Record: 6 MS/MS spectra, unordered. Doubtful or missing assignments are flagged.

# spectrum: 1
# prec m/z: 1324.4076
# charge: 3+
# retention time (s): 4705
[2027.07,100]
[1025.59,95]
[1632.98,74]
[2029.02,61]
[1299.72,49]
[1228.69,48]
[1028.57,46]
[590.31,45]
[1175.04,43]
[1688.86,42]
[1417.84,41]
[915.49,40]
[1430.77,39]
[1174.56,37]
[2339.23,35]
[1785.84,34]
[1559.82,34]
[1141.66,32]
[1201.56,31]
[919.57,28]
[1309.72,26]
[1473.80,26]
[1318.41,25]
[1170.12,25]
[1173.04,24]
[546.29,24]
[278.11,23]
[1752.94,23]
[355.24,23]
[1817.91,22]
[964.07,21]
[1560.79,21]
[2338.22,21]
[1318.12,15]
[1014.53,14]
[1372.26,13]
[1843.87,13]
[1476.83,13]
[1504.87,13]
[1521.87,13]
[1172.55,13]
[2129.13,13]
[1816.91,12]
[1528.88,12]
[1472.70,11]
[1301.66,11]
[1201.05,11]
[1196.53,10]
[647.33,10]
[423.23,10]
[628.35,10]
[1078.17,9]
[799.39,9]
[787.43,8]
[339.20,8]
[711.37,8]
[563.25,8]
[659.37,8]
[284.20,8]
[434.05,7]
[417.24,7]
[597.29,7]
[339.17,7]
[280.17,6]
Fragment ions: 417.24 is y3, 546.29 is y4, 659.37 is y5, 787.43 is y6, 915.49 is y7, 1028.57 is y8, 1141.66 is y9, 1228.69 is y10, 1299.72 is y11, 1430.77 is y12, 1559.82 is y13, 1688.86 is y14, 1817.91 is y15, 1014.53 is y17^2+, 2339.23 is y20, 1170.12 is y20^2+, 1473.80 is y26^2+, 284.20 is b3, 355.24 is b4, 628.35 is b6, 1025.59 is b9, 1417.84 is b13, 1504.87 is b14, 1632.98 is b15, 1372.26 is b25^2+, 1528.88 is b28^2+, 964.07 is b18-NH3^2+, 1318.41 is precursor-H2O^3+
Peptide: LLGALC[Carbamidomethyl]LQRPPVVSKPLTPLQ[Deamidated]EEMASLLQQIEIER
Confidence: 0.65
Could also be: LLGALC[Carbamidomethyl]LQRPPVVSKPLTPLQEEMASLLQQIEIER selected as M+1 (confidence 0.15)
A deamidated peptide is hard to tell from a heavier isotope of the unmodified one.

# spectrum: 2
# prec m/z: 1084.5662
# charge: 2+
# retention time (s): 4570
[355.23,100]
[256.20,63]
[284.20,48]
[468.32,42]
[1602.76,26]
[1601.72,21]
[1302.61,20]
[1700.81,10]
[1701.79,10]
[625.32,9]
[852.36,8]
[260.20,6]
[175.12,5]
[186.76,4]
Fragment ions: 260.20 is y2, 625.32 is y5, 1601.72 is y13, 1700.81 is y14, 284.20 is b2, 355.23 is b3, 468.32 is b4, 256.20 is a2
Peptide: [Carbamidomethyl]-LLAIVADLYEQEQYSDLK
Confidence: 0.40
Could also be: none

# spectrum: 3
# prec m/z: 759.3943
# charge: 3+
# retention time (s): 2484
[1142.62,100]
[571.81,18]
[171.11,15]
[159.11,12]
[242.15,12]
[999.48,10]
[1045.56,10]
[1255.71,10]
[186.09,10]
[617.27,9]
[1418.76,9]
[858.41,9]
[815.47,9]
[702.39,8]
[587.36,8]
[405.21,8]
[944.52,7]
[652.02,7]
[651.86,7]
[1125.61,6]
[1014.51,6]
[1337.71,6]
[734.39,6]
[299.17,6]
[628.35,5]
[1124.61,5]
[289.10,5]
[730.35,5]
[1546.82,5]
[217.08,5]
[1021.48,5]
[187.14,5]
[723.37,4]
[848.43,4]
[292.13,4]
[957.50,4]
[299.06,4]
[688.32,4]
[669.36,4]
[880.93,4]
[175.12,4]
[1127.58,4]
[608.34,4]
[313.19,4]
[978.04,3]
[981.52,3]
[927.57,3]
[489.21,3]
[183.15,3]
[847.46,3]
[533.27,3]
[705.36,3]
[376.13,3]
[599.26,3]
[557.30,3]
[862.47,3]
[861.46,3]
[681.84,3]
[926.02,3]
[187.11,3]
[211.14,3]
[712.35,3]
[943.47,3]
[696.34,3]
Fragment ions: 587.36 is y4, 702.39 is y5, 815.47 is y6, 944.52 is y7, 1045.56 is y8, 1142.62 is y9, 571.81 is y9^2+, 1255.71 is y10, 628.35 is y10^2+, 1418.76 is y11, 1546.82 is y12, 171.11 is b2, 242.15 is b3, 489.21 is b5, 617.27 is b7, 730.35 is b8, 858.41 is b9, 1021.48 is b10, 187.11 is y1-NH3, 1124.61 is y9-H2O, 599.26 is b7-H2O, 712.35 is b8-H2O, 183.15 is int IP-CO, 211.14 is int IP, 289.10 is int C[Carbamidomethyl]GA, 292.13 is int QY, 313.19 is int AIQ, 376.13 is int ASC[Carbamidomethyl]G, 405.21 is int IQY, 1125.61 is y9-H2O isotope
Peptide: VAASC[Carbamidomethyl]GAIQYIPTELDQVRK[Carbamidomethyl]
Confidence: 0.65
Could also be: none

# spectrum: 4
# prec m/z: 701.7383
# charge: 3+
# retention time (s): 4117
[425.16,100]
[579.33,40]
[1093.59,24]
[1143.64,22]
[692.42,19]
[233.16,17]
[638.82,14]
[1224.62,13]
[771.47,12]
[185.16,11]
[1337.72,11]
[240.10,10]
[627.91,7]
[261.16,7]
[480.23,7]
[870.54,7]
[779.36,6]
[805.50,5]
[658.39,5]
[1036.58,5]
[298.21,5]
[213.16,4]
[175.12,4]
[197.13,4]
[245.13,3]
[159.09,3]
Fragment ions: 175.12 is y1, 579.33 is y4, 692.42 is y5, 805.50 is y6, 1036.58 is y8, 1093.59 is y9, 1224.62 is y10, 1337.72 is y11, 213.16 is b2, 185.16 is a2, 298.21 is int IAI
Peptide: IVQQIAILMGC[Carbamidomethyl]AILPH[Carbamidomethyl]LR
Confidence: 0.70
Could also be: none

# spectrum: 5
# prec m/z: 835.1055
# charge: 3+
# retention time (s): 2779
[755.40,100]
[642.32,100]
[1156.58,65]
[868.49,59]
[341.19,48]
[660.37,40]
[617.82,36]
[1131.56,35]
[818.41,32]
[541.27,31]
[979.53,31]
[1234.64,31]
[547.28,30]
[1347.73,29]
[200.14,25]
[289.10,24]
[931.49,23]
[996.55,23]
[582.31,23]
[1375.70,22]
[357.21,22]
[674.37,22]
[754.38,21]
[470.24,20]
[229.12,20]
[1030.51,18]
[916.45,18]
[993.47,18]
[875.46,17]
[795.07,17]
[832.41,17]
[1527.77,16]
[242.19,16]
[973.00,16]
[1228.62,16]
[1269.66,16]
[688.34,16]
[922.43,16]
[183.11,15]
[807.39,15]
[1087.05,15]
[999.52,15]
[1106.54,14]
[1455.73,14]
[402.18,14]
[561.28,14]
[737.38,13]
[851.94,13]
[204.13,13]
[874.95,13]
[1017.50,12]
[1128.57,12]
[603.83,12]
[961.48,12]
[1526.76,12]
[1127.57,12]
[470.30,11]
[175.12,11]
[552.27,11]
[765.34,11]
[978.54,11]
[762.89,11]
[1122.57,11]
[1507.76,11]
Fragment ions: 754.38 is y6, 1156.58 is y9, 1269.66 is y10, 582.31 is b9^2+, 1234.64 is b10, 617.82 is b10^2+, 1347.73 is b11, 674.37 is b11^2+, 875.46 is b14^2+
Peptide: RPENRSFYLALYKQ[Ammonia-loss]MSFLEK
Confidence: 0.30
Could also be: none

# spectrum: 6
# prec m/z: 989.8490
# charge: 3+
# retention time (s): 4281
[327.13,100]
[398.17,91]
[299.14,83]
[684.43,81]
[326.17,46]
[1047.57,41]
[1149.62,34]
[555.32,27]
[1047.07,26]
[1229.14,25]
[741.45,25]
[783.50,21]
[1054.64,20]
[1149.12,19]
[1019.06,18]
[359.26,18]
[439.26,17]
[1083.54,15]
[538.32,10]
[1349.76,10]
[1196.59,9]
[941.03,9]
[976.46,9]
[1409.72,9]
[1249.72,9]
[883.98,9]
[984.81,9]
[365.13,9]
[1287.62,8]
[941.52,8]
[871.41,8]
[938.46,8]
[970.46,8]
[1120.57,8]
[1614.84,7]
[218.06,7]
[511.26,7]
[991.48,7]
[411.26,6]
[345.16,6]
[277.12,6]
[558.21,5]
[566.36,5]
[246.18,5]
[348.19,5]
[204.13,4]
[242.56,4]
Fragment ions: 246.18 is y2, 359.26 is y3, 684.43 is y6, 783.50 is y7, 1054.64 is y10, 883.98 is y16^2+, 1047.07 is y20^2+, 1149.12 is y22^2+, 1229.14 is y23^2+, 327.13 is b2, 398.17 is b3, 511.26 is b4, 299.14 is a2, 218.06 is int C[Carbamidomethyl]G, 326.17 is int PLD, 345.16 is int ALC[Carbamidomethyl], 348.19 is int YAL, 365.13 is int C[Carbamidomethyl]GF, 439.26 is int PLDL, 538.32 is int PLDLV, 1047.57 is y20^2+ isotope, 1149.62 is y22^2+ isotope
Peptide: YYALC[Carbamidomethyl]GFGGVLSC[Carbamidomethyl]GLTH[Carbamidomethyl]TAVVPLDLVK
Confidence: 0.40
Could also be: none

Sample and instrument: The sample under study is from Homo sapiens. Paclitaxel-arrested 293T cells lysed, anti-FLAG immunoprecipitation, SDS-PAGE, in-gel tryptic digestion; nano-LC C18 120 min gradient, Q Exactive HF-X DDA, ion trap CID MS/MS; Sequest HT/Proteome Discoverer and SAINT scoring. Sample conditions: strain: HEK293T; material: cells; treatment: paclitaxel (mitotic arrest); time: mitosis; medium: DMEM with 10% fetal bovine serum; extract: anti-FLAG immunoprecipitation, in-gel digest. The protease here was trypsin. The technique used to fragment the peptides was HCD.